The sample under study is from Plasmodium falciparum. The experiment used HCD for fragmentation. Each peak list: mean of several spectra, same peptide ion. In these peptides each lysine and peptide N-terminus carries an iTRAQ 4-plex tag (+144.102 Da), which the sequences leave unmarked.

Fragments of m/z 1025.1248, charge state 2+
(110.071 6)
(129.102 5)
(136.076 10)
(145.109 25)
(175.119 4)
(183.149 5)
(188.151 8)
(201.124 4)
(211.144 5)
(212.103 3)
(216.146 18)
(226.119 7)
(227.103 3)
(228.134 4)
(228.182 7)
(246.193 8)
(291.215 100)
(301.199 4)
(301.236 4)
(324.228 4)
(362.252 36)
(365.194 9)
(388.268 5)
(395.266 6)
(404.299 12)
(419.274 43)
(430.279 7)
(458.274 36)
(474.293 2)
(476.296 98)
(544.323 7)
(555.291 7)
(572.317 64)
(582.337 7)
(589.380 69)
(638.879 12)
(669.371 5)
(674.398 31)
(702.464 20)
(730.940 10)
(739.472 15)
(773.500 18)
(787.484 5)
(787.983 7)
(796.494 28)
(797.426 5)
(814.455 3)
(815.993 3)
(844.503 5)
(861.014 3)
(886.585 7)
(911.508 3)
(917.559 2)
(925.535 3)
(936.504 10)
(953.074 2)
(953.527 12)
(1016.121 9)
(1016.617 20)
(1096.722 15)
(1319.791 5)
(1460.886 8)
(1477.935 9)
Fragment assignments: 291.215: y1+, 362.252: y2+, 419.274: y3+, 476.296: y4+, 589.380: y5+, 702.464: y6+, 773.500: y7+, 886.585: y8+, 1096.722: y10+, 1477.935: y13+, 739.472: y13++, 796.494: y14++, 861.014: y15++, 917.559: y16++, 216.146: b1+, 458.274: b3+, 572.317: b4+, 669.371: b5+, 797.426: b6+, 953.527: b7+, 582.337: b9++, 638.879: b10++, 674.398: b11++, 730.940: b12++, 787.484: b13++, 815.993: b14++, 844.503: b15++, 787.983: y14-NH3++, 555.291: b4-NH3+, 936.504: b7-NH3+, 188.151: a1+, 301.236: a2+, 430.279: a3+, 544.323: a4+, 925.535: a7+, 1016.121: precursor-H2O++, 1016.617: precursor-NH3++, 183.149: int. PL-CO, 211.144: int. PL, 212.103: int. NP, 226.119: int. PQ, 228.134: int. LGG, 324.228: int. PLL, 395.266: int. PLLA, 145.109: whole tag
Proposed peptides:
* ALENPQRPLLAILGGAK (99%)
Modified residues: only the fixed ones | Formula: C87[13C]6H161N25[15N]2O24 | Intensity explained: 89% | Order not fixed by the main ion series: P8-L9